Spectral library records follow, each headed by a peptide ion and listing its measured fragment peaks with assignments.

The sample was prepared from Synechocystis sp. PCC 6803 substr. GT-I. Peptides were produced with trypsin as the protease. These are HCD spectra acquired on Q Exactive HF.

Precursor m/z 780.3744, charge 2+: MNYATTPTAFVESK
<peaks>
129.102 : 13 y1-H2O
136.076 : 21 immonium Y
147.113 : 18 y1
159.092 : 18
167.082 : 8
170.060 : 7
175.119 : 10
183.113 : 7
183.149 : 12
184.108 : 10
199.181 : 24
200.140 : 13
201.069 : 12
201.124 : 19
209.350 : 14
209.363 : 8
212.103 : 64
227.176 : 16
228.134 : 14
229.065 : 11 b2-NH3
229.118 : 8
234.145 : 14 y2
235.108 : 10
246.091 : 100 b2
250.119 : 10
278.114 : 13
290.081 : 7
298.119 : 12
341.219 : 26
345.177 : 9 y3-H2O
349.151 : 10 internal-NYA
362.204 : 9
363.187 : 9 y3
409.154 : 46 b3
435.170 : 11
462.257 : 13 y4
503.751 : 18
560.805 : 24
594.201 : 7
609.326 : 10 y5
645.326 : 7 internal-PTAFVE
653.324 : 8
666.352 : 30
680.362 : 8 y6
724.366 : 11
736.353 : 9
782.405 : 24
831.469 : 20
878.463 : 86 y8
888.445 : 9
893.443 : 8
909.443 : 8
910.462 : 20
930.540 : 10
948.452 : 7
979.511 : 33 y9
987.513 : 10
1006.495 : 56
1080.560 : 54 y10
1120.603 : 55
1151.595 : 34 y11
1245.643 : 31
1314.660 : 19 y12
1331.701 : 11
</peaks>
Posterior probability: 99%